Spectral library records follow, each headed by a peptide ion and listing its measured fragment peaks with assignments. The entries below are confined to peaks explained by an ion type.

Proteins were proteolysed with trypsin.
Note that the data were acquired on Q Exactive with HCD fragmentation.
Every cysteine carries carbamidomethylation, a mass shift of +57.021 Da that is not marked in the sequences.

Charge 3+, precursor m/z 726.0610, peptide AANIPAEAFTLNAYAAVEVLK
257.124 (Intensität 100) "b3"
260.197 (Intensität 17) "y2"
298.139 (Intensität 47) "int(PAE)"
300.154 (Intensität 23) "int(AVE)"
325.186 (Intensität 17) "int(NIP)"
342.213 (Intensität 34) "a4"
359.265 (Intensität 14) "y3"
369.176 (Intensität 32) "int(PAEA)"
370.212 (Intensität 17) "b4"
371.191 (Intensität 16) "int(AAVE)"
488.314 (Intensität 13) "y4"
516.246 (Intensität 16) "int(PAEAF)"
729.452 (Intensität 30) "y7"
892.514 (Intensität 21) "y8"
963.548 (Intensität 13) "y9"
1077.594 (Intensität 13) "y10"
Est. probability: 0.99

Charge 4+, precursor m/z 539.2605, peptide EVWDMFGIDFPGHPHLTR
159.091 (Intensität 44) "imm W"
171.112 (Intensität 11) "int(GI)"
175.119 (Intensität 21) "y1"
195.088 (Intensität 8) "int(GH)"
201.123 (Intensität 25) "a2"
229.118 (Intensität 12) "b2"
292.140 (Intensität 20) "int(PGH)"
302.113 (Intensität 26) "int(WD)"
312.185 (Intensität 12) "y5^2"
371.709 (Intensität 15) "y6-H2O^2"
380.715 (Intensität 11) "y6^2"
389.251 (Intensität 10) "y3"
397.190 (Intensität 8) "b3-H2O"
457.751 (Intensität 39) "y8^2"
512.214 (Intensität 14) "b4-H2O"
526.311 (Intensität 9) "y4"
530.228 (Intensität 8) "b4"
531.287 (Intensität 13) "y9^2"
623.363 (Intensität 100) "y5"
817.444 (Intensität 16) "y7"
914.493 (Intensität 30) "y8"
Est. probability: 0.99

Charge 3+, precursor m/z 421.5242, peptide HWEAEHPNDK
88.039 (Intensität 2) "imm D"
102.055 (Intensität 6) "imm E"
110.072 (Intensität 100) "imm H"
129.102 (Intensität 10) "y1-H2O"
130.087 (Intensität 9) "y1-NH3"
147.113 (Intensität 8) "y1"
159.092 (Intensität 7) "imm W"
212.104 (Intensität 4) "int(PN)"
239.114 (Intensität 5) "int(EH-CO)"
262.140 (Intensität 8) "y2"
267.110 (Intensität 3) "int(EH)"
296.152 (Intensität 9) "a2"
316.130 (Intensität 3) "int(WE)"
324.147 (Intensität 9) "b2"
327.130 (Intensität 6) "int(PND)"
338.145 (Intensität 2) "int(AEH)"
376.185 (Intensität 5) "y3"
435.179 (Intensität 4) "b3-H2O"
444.189 (Intensität 17) "b7^2"
453.186 (Intensität 4) "b3"
473.236 (Intensität 13) "y4"
653.265 (Intensität 5) "b5"
Est. probability: 0.99

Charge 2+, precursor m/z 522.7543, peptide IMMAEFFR
86.097 (Intensität 100) "imm L/I"
104.053 (Intensität 20) "imm M"
120.081 (Intensität 16) "imm F"
158.093 (Intensität 4) "y1-NH3"
175.090 (Intensität 5) "int(MA-CO)"
175.119 (Intensität 18) "y1"
203.085 (Intensität 10) "int(MA)"
217.137 (Intensität 65) "a2"
245.132 (Intensität 16) "b2"
305.161 (Intensität 8) "y2-NH3"
332.128 (Intensität 7) "int(MAE)"
348.157 (Intensität 3) "int(AEF)"
452.231 (Intensität 6) "y3-NH3"
469.257 (Intensität 9) "y3"
598.300 (Intensität 8) "y4"
669.335 (Intensität 17) "y5"
800.378 (Intensität 20) "y6"
931.419 (Intensität 4) "y7"
Est. probability: 0.99

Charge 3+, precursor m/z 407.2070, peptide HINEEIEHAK
86.096 (Intensität 70) "imm L/I"
102.055 (Intensität 55) "imm E"
110.071 (Intensität 100) "imm H"
129.102 (Intensität 15) "y1-H2O"
130.086 (Intensität 7) "y1-NH3"
147.113 (Intensität 7) "y1"
209.104 (Intensität 19) "int(HA)"
218.151 (Intensität 13) "y2"
223.155 (Intensität 37) "a2"
233.625 (Intensität 5) "y4-H2O^2"
249.098 (Intensität 20) "int(EH-H2O)"
251.150 (Intensität 33) "b2"
267.108 (Intensität 21) "int(EH)"
320.137 (Intensität 4) "int(EHA-H2O)"
338.144 (Intensität 17) "int(EHA)"
347.183 (Intensität 30) "b3-H2O"
355.209 (Intensität 18) "y3"
365.192 (Intensität 9) "b3"
380.193 (Intensität 9) "int(IEH)"
466.238 (Intensität 15) "y4-H2O"
484.254 (Intensität 15) "y4"
494.236 (Intensität 22) "b4"
597.334 (Intensität 10) "y5"
623.279 (Intensität 10) "b5"
Est. probability: 0.99